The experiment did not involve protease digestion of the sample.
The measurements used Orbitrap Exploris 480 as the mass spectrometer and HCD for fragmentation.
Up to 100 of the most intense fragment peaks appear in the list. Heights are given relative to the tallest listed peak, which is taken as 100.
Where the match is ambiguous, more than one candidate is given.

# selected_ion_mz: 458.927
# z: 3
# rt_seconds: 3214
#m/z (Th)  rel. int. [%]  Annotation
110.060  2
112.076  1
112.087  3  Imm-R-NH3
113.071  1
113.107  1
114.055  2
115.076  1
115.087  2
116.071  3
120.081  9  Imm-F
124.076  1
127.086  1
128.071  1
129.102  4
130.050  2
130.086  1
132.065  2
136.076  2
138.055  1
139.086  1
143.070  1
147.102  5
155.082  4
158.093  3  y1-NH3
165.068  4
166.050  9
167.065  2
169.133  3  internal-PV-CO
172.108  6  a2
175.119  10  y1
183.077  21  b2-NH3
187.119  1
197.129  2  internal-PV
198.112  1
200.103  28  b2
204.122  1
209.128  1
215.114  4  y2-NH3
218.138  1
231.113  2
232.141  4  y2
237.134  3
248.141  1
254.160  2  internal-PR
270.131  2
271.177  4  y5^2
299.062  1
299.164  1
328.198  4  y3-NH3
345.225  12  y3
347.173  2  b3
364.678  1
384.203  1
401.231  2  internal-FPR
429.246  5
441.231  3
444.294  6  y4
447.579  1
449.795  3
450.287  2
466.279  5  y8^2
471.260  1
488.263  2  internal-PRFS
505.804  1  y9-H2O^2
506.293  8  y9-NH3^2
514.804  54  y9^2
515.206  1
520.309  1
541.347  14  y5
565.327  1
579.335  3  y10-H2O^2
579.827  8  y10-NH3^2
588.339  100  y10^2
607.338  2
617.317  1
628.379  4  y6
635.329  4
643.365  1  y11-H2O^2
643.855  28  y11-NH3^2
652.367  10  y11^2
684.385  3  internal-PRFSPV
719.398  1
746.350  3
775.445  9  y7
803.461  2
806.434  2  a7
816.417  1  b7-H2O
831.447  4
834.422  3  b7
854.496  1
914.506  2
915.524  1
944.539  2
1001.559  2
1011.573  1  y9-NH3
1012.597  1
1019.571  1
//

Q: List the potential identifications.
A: AQFPRFSPVLGR (firm)

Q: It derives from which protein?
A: Aladin (AAAS, Q9NRG9), residues 489 to 500.